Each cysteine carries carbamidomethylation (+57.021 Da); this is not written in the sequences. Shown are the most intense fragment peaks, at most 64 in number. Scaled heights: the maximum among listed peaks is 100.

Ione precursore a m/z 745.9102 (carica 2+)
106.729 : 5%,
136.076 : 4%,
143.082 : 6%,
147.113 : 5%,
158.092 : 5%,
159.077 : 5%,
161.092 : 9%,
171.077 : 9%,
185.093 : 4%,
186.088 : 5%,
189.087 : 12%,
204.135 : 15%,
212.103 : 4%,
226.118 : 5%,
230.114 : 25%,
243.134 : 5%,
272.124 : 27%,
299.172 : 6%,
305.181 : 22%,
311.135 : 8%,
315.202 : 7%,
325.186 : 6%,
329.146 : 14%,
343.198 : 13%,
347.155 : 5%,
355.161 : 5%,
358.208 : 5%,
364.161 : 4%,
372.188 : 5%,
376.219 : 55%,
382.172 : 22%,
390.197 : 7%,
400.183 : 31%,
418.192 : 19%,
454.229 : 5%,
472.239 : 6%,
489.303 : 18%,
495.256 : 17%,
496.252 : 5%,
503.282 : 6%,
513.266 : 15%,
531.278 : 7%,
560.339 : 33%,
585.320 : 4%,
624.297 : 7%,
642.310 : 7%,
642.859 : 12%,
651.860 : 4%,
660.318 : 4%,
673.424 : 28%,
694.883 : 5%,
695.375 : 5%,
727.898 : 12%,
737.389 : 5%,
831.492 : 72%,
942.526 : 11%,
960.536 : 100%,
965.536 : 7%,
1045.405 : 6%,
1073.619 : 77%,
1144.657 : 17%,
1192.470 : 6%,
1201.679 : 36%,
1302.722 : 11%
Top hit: STTGALESAIAIATGK - 0.99
Modified residues: none; Matched intensity: 80%; Cleavages seen: 13 of 15; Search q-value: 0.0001; Source protein: Pro-cathepsin H (CTSH, P09668); Protein's organism: Homo sapiens; Observed mass: 1489.806 Da
Fragment assignments: y1 (147.11), y2 (204.14), y3 (305.18), y4 (376.22), y5 (489.30), y6 (560.34), y7 (673.42), y9 (831.49), y10 (960.54), y11 (1073.62), y12 (1144.66), y13 (1201.68), y14 (1302.72), y14²⁺ (651.86), b2 (189.09), b4 (347.16), b5 (418.19), b6 (531.28), b7 (660.32), y4-H2O (358.21), y10-H2O (942.53), y14-H2O²⁺ (642.86), b2-H2O (171.08), b3-H2O (272.12), b4-H2O (329.15), b5-H2O (400.18), b6-H2O (513.27), b7-H2O (642.31), a2 (161.09), a5 (390.20), a6 (503.28), precursor-NH3²⁺ (737.39), int(TG) (159.08), int(TGA-H2O) (212.10), int(TGA) (230.11), int(LE) (243.13), int(TGAL) (343.20)

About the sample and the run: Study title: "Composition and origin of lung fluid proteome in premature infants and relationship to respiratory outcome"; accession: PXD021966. The sample was prepared from Homo sapiens. Sample conditions: material: tracheal aspirate; clinical group: intubated premature infant with lung injury. Proteins were proteolysed with trypsin. Fragmentation was carried out by HCD, with Q Exactive as the instrument.